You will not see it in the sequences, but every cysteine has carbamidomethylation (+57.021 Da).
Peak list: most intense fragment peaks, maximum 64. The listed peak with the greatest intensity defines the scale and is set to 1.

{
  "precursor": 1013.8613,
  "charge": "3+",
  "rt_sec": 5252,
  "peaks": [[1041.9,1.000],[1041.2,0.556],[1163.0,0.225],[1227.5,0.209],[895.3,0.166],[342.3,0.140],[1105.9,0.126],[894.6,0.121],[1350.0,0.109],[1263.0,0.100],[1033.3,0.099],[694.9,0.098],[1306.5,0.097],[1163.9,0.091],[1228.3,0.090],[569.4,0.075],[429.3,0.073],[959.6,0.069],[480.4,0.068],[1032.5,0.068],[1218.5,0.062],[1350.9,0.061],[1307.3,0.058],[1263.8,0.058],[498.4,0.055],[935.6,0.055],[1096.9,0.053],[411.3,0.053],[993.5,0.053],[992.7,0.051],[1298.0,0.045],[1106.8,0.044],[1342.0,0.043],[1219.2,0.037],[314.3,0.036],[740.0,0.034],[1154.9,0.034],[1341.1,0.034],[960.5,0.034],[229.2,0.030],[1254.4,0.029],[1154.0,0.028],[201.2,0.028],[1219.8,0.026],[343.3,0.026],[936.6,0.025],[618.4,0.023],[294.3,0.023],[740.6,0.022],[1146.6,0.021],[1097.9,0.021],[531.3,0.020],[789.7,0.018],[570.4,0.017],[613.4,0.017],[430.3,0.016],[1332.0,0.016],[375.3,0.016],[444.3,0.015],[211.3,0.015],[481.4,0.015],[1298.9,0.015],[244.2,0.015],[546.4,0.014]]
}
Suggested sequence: [+27.9949]-SLLSSAENEPPVPLVSNWRPPQPINNR - 0.80 or S[+27.9949]LLSSAENEPPVPLVSNWRPPQPINNR - 0.05
Localization is not certain.
Protein match: Carbonic anhydrase 3 (CA3, P07451)
Position in protein: 227-253
Observed mass: 3038.562 Da
Matched peaks, assuming the first: {"y5": 613.4, "y8": 935.6, "y12^2": 740.0, "y15^2": 894.6, "y17^2": 992.7, "y18^2": 1041.2, "y18^3": 694.9, "y19^2": 1105.9, "y20^2": 1163.0, "y21^2": 1227.5, "y23^2": 1306.5, "y24^2": 1350.0, "b2": 229.2, "b3": 342.3, "b4": 429.3, "b9": 959.6, "b4-18": 411.3, "b6-18": 569.4, "a2": 201.2, "a3": 314.3, "y22^2 or b23^2": 1263.0, "b4+i": 430.3, "b6-18+i": 570.4, "y8+i": 936.6, "b9+i": 960.5}

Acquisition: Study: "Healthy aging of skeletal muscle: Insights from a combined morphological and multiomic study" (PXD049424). Species of origin: Homo sapiens. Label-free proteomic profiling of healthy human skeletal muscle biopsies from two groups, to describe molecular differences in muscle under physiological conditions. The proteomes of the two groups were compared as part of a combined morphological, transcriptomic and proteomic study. Recorded for this sample: material: skeletal muscle biopsy; clinical group: healthy (no neuromuscular disorder); extract: whole tissue protein lysate, tryptic digest. Digestion was done with trypsin. Instrument = Orbitrap Fusion Lumos; fragmentation = HCD. Low-resolution MS/MS; allow 0.5 m/z on fragment masses.